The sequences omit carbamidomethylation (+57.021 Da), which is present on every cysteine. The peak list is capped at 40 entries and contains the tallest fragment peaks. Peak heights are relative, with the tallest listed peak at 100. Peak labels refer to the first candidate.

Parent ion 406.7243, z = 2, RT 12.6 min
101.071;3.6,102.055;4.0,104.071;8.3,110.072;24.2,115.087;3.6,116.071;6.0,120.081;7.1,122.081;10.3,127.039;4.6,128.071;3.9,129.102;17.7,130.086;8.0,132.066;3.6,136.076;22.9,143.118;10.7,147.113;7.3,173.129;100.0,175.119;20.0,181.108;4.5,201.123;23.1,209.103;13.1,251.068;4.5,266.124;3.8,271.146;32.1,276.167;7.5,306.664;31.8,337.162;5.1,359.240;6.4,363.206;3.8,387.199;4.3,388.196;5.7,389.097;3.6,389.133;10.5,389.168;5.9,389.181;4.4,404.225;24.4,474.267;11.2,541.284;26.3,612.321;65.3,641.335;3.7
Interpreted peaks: 175.12 is y1 +R, 276.17 is y2 +T, 404.23 is y3 +Q, 541.28 is y4 +H, 271.15 is y4(2+), 612.32 is y5 +A, 306.66 is y5(2+), 363.21 is y6(2+) +I, 201.12 is b2 +SI, 387.20 is y3-NH3, 173.13 is a2, 181.11 is internal AH-CO, 209.10 is internal AH, 266.12 is internal HQ, 337.16 is internal AHQ, 101.07 is immonium Q, 110.07 is immonium H
Candidates, best first:
#1 SIAHQTR - 99%
Elemental formula: C33H57N13O11 | Explained intensity: 69% | Bond coverage: 6 of 6 | Specificity: one end was not made by the enzyme | Residues whose order the peaks leave open: none

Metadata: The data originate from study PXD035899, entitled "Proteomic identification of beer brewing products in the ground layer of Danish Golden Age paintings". Palaeoproteomic analysis of the ground layer of canvas paintings from the Danish Golden Age, to identify the protein-based materials used. Samples from ten paintings were digested and measured by LC-MS/MS alongside laboratory blanks, and the data were also processed with a metabolomics workflow. The sample: material: painting ground layer (canvas). Digestion: trypsin. Fragment spectra were generated by HCD and measured on Q Exactive HF.